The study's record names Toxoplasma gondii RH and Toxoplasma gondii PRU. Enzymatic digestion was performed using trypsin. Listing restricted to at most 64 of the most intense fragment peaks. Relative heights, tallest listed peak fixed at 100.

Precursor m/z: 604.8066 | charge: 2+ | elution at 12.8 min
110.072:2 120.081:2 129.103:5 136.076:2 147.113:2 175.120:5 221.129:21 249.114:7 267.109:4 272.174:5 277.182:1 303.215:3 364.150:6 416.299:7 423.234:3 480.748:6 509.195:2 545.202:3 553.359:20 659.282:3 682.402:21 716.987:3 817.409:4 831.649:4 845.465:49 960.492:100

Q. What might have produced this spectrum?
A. TFDYEHLKR, 99%

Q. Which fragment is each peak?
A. 175.120 -> y1, 303.215 -> y2, 416.299 -> y3, 553.359 -> y4, 277.182 -> y4 2+, 682.402 -> y5, 845.465 -> y6, 423.234 -> y6 2+, 960.492 -> y7, 480.748 -> y7 2+, 364.150 -> b3, 221.129 -> a2, 267.109 -> internal-EH, 545.202 -> internal-DYEH, 110.072 -> imm(H), 120.081 -> imm(F), 136.076 -> imm(Y)

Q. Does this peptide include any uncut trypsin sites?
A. The count is 1, after K8.

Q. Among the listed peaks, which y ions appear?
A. y1, y2, y3, y4, y5, y6 and y7.

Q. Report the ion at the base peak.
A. Peak m/z 960.492 -> y7: the last 7 residues (DYEHLKR), charge 1+.